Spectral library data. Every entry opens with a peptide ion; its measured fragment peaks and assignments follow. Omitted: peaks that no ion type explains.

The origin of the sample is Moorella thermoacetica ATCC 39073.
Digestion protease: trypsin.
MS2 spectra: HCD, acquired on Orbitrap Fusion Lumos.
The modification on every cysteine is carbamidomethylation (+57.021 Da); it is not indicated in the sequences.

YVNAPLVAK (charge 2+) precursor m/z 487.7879
129.102[15] y1-H2O
130.086[7] y1-NH3
136.076[100] Y immonium
147.113[10] y1
183.149[8] internal PL-CO
201.124[9] y2-NH3
211.144[12] internal PL
235.144[55] a2
263.140[7] b2
310.213[10] internal PLV
317.219[8] y3
381.250[7] internal APLV
527.356[22] y5
598.392[8] y6
712.436[33] y7
Confidence in the match: secure, 99%

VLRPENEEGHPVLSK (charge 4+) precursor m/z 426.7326
110.072[88] H immonium
129.103[69] y1-H2O
130.087[34] y1-NH3
147.113[46] y1
185.165[36] a2
234.145[42] y2
272.179[23] y5 2+
310.214[21] internal PVL
347.229[38] y3
497.923[15] y13 3+
535.619[43] y14 3+
543.350[100] y5
595.359[16] b5
629.812[28] b11 2+
Confidence in the match: secure, 99%

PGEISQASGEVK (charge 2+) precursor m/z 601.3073
127.087[8] a2
129.103[9] y1-H2O
130.087[9] y1-NH3
147.113[16] y1
155.082[37] b2
187.072[5] internal GE
216.099[4] internal SQ
246.182[22] y2
256.130[12] a3
274.104[6] internal SGE
284.125[100] b3
287.136[4] internal SQA
300.156[5] internal GEI
345.141[4] internal ASGE
369.215[22] a4
397.210[21] b4
432.247[12] y4
484.243[5] b5
501.270[4] y5-H2O
519.280[22] y5
590.318[26] y6
592.305[5] parent-H2O 2+
612.302[4] b6
683.340[4] b7
701.351[8] y7-NH3
718.377[11] y7
787.399[4] y8-H2O
805.409[67] y8
918.494[23] y9
956.437[7] b10
1047.537[11] y10
1104.559[34] y11
Confidence in the match: secure, 99%